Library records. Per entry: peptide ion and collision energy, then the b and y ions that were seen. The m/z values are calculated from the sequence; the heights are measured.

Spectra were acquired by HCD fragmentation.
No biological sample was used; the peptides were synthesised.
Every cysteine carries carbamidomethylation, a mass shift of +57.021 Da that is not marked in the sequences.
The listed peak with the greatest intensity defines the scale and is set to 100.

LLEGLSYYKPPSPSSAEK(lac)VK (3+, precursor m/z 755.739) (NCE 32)
147.113  17 = y1,
227.175  79 = b2,
246.181  11 = y2,
356.218  15 = b3,
413.239  19 = b4,
446.297  6 = y3,
459.251  8 = y8²⁺,
534.292  4 = b9²⁺,
551.293  3 = y10²⁺,
575.340  3 = y4,
599.819  41 = y11²⁺,
613.356  2 = b6,
646.377  3 = y5,
663.867  11 = y12²⁺,
733.409  3 = y6,
820.441  1 = y7,
870.446  10 = y15²⁺,
917.494  4 = y8,
955.499  5 = y17²⁺,
1004.526  14 = y9,
1020.020  13 = y18²⁺,
1067.577  4 = b9,
1076.562  1 = y19²⁺,
1101.579  6 = y10,
1198.631  100 = y11

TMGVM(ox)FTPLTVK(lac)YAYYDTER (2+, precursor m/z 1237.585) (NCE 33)
175.119  16 = y1,
233.095  13 = b2,
290.117  26 = b3,
304.162  3 = y2,
389.185  10 = b4,
405.209  39 = y3,
520.236  7 = y4,
536.221  4 = b5,
683.289  12 = b6,
683.299  12 = y5,
784.337  2 = b7,
846.363  14 = y6,
917.400  17 = y7,
1080.463  24 = y8,
1095.521  1 = b10,
1280.579  30 = y9,
1379.648  17 = y10,
1480.695  20 = y11,
1593.780  5 = y12,
1690.832  100 = y13,
1791.870  13 = b15,
1791.880  13 = y14,
1938.948  9 = y15

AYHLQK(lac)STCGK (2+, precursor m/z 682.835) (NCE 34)
147.113  9 = y1,
204.134  24 = y2,
235.108  2 = b2,
276.626  1 = y5²⁺,
372.167  100 = b3,
407.216  2 = b6²⁺,
450.732  1 = b7²⁺,
485.251  19 = b4,
501.256  1 = b8²⁺,
613.309  15 = b5,
813.425  14 = b6,
900.457  5 = b7,
1001.505  3 = b8,
1218.557  2 = b10

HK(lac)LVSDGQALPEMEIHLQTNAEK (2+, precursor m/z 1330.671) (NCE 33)
147.113  12 = y1,
338.182  100 = b2,
451.266  35 = b3,
461.235  10 = y4,
550.335  25 = b4,
562.283  14 = y5,
690.342  15 = y6,
752.394  18 = b6,
803.426  16 = y7,
809.415  6 = b7,
937.474  14 = b8,
940.485  32 = y8,
1008.511  35 = b9,
1053.569  12 = y9,
1121.595  43 = b10,
1347.690  8 = b12,
1539.747  35 = y13,
1652.831  7 = y14

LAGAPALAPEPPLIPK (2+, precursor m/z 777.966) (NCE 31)
147.113  56 = y1,
185.128  27 = b2,
242.150  96 = b3,
244.166  100 = y2,
313.187  48 = b4,
481.277  19 = b6,
594.361  40 = b7,
621.876  5 = y12²⁺,
664.439  79 = y6,
665.398  6 = b8,
721.424  43 = y15²⁺,
890.535  79 = y8,
961.572  15 = y9,
1074.656  7 = y10,
1085.599  15 = b12,
1145.693  4 = y11,
1242.746  16 = y12